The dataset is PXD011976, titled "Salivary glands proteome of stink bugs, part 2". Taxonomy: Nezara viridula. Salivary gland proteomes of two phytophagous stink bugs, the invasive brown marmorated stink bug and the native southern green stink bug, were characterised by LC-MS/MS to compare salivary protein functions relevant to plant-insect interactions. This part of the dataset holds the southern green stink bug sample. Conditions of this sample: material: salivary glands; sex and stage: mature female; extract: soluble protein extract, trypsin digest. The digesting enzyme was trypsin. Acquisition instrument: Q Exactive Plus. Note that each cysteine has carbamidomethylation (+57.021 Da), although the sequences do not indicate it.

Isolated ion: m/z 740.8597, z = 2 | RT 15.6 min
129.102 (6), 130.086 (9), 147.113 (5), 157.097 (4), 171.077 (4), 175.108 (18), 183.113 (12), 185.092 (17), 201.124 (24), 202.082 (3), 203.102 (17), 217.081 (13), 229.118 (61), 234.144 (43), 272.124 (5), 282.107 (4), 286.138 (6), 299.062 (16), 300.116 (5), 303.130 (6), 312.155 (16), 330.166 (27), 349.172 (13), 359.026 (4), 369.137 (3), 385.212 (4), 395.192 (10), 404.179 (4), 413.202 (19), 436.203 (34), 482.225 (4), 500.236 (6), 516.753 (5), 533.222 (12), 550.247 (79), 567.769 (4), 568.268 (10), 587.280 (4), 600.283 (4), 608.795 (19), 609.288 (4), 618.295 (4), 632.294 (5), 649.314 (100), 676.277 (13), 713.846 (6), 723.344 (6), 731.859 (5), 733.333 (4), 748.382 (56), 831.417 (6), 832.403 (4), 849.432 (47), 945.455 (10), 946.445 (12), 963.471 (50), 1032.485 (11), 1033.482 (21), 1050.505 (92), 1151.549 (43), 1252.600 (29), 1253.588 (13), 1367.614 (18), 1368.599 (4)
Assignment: LDTTSNTVVNSDSK (99%)
PTMs: none
Elemental formula: C59H101N17O27
Calculated monoisotopic mass: 1479.7053 Da
Bond coverage: 13 of 13
Observed mass: 1479.705 Da
Order not fixed by the main ion series: none
Labelled peaks:
129.102 6 y1-H2O+
130.086 9 y1-NH3+
147.113 5 y1+
157.097 4 unassigned
171.077 4 unassigned
175.108 18 int TT-CO
183.113 12 unassigned
185.092 17 int TT-H2O
201.124 24 a2+
202.082 3 int SN
203.102 17 int TT
217.081 13 int DT
229.118 61 b2+
234.144 43 y2+
272.124 5 unassigned
282.107 4 unassigned
286.138 6 unassigned
299.062 16 unassigned
300.116 5 unassigned
303.130 6 int TSN
312.155 16 b3-H2O+
330.166 27 b3+
349.172 13 y3+
359.026 4 unassigned
369.137 3 unassigned
385.212 4 unassigned
395.192 10 unassigned
404.179 4 int TTSN
413.202 19 b4-H2O+
436.203 34 y4+
482.225 4 unassigned
500.236 6 b5-H2O+
516.753 5 y10-H2O++
533.222 12 y5-NH3+
550.247 79 y5+
567.769 4 y11-NH3++
568.268 10 unassigned
587.280 4 unassigned
600.283 4 unassigned
608.795 19 unassigned
609.288 4 unassigned
618.295 4 y12-NH3++
632.294 5 b6+
649.314 100 y6+
676.277 13 unassigned
713.846 6 unassigned
723.344 6 unassigned
731.859 5 precursor-H2O++
733.333 4 b7+
748.382 56 y7+
831.417 6 y8-H2O+
832.403 4 b8+
849.432 47 y8+
945.455 10 y9-H2O+
946.445 12 y9-NH3+
963.471 50 y9+
1032.485 11 y10-H2O+
1033.482 21 y10-NH3+
1050.505 92 y10+
1151.549 43 y11+
1252.600 29 y12+
1253.588 13 unassigned
1367.614 18 y13+
1368.599 4 unassigned